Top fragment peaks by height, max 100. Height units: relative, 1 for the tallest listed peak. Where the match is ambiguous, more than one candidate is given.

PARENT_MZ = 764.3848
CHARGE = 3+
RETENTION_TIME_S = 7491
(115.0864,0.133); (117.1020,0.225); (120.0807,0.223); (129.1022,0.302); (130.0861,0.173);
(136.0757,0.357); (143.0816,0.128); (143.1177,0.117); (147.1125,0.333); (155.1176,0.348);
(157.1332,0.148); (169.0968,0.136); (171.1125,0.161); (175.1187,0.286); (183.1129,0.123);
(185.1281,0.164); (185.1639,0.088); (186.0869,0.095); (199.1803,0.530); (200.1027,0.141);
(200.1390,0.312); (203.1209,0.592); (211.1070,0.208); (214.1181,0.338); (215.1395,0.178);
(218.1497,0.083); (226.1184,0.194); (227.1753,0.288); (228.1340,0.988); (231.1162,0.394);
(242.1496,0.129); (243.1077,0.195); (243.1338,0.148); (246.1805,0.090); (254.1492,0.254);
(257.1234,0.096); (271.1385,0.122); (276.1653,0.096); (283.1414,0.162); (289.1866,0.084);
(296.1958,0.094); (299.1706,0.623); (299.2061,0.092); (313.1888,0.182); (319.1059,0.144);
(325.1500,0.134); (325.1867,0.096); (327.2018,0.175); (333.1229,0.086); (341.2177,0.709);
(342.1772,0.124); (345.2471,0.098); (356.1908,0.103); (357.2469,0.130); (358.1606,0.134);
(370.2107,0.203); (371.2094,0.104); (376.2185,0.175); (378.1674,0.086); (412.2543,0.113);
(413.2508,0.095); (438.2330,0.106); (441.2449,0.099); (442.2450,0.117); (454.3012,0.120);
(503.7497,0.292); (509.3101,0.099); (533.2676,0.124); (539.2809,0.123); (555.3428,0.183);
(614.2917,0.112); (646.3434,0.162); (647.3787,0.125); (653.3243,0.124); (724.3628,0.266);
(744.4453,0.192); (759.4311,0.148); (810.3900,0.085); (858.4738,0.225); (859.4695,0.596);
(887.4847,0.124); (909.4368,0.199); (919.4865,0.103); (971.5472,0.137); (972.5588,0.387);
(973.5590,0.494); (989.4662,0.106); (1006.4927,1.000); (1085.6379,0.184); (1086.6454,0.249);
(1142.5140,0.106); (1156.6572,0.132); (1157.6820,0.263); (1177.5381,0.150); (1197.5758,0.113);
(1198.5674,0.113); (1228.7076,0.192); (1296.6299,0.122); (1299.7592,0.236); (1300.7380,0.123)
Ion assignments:
m/z 147.1125: y1 +K
m/z 218.1497: y2 +A
m/z 289.1866: y3 +A
m/z 376.2185: y4 +S
m/z 539.2809: y5 +Y
m/z 653.3243: y6 +N
m/z 724.3628: y7 +A
m/z 909.4368: y9 +GQ
m/z 1006.4927: y10 +P
m/z 503.7497: y10^2+
m/z 227.1753: b2 +II
m/z 341.2177: b3 +N
m/z 454.3012: b4 +I
m/z 129.1022: y1-H2O
m/z 130.0861: y1-NH3
m/z 200.1390: y2-H2O
m/z 989.4662: y10-NH3
m/z 199.1803: a2
m/z 228.1340: VAG internal
m/z 257.1234: AGQ internal
m/z 283.1414: PGQ internal
m/z 299.1706: NIA internal
m/z 319.1059: M(+15.99)GN internal
m/z 333.1229: GQM(+15.99) internal
m/z 356.1908: VAGQ internal
m/z 412.2543: INIA internal
m/z 136.0757: imm Y
Possible identities:
  IINIASVAGQM(+15.99)GNPGQANYSAAK [99%]
Elemental formula: C97H159N29O33S; Theoretical neutral mass: 2290.1376 Da; Explained intensity: 38%; Backbone bonds with an ion: 12 of 22; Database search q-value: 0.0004; Residues whose order the peaks leave open: A5-N13, G15-Q16

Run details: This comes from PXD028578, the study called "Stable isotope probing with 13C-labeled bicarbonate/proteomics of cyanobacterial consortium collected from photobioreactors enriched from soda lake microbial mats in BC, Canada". Cell pellets lysed in SDT buffer with bead beating and heating; FASP tryptic digestion; nanoLC on 50 cm PepMap C18 column, 260 min gradient, Q Exactive Plus Orbitrap; 13C/12C of peptides by Calis-p. Proteins were subjected to digestion with trypsin. The spectra were recorded with HCD fragmentation.